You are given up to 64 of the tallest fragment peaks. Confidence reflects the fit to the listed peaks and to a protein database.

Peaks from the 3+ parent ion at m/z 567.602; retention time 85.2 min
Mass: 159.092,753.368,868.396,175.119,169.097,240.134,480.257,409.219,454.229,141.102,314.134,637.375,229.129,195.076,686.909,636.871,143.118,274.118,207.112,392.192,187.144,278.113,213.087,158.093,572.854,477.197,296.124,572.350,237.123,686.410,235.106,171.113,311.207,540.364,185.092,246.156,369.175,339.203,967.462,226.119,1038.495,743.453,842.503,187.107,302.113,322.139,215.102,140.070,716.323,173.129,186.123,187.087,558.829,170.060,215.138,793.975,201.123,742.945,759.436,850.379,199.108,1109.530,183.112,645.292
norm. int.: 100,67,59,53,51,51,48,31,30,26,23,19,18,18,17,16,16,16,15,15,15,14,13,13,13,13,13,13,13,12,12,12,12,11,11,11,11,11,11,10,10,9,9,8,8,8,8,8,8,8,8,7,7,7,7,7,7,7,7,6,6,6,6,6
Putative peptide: ETTYPAAVDWSAYAR
Probability correct: 0.99
Modified residues: none; Chemical formula: C77H109N19O25; Theoretical neutral mass: 1699.7842 Da; Bond coverage: 9 of 14; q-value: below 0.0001; Source protein: CN hydrolase domain-containing protein (A0A9L0RVT4); Location: 312-326; Protein's organism: Equus caballus; Observed mass: 1699.784 Da
What each peak is:
175.12	y_1
246.16	y_2
409.22	y_3
480.26	y_4
753.37	y_6
868.40	y_7
967.46	y_8
1038.50	y_9
1109.53	y_10
158.09	y_1-NH3
229.13	y_2-NH3
392.19	y_3-NH3
850.38	y_7-H2O
213.09	b_2-H2O
314.13	b_3-H2O
477.20	b_4-H2O
645.29	b_6-H2O
716.32	b_7-H2O
141.10	int. PA-CO
143.12	int. AV-CO
169.10	int. PA
171.11	int. AV
187.11	int. VD-CO
207.11	int. AY-CO
215.10	int. VD
235.11	int. AY
240.13	int. PAA
274.12	int. WS
302.11	int. DW
322.14	int. SAY
339.20	int. PAAV
454.23	int. PAAVD
159.09	W immonium

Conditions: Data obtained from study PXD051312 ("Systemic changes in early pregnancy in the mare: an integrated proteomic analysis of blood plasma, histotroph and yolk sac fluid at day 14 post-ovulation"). Taxonomy: Equus caballus. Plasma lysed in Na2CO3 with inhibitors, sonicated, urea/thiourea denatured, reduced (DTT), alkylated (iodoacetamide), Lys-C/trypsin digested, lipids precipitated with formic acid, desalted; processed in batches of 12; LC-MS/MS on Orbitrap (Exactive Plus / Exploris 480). Protein digestion was performed with trypsin. Fragmentation by HCD.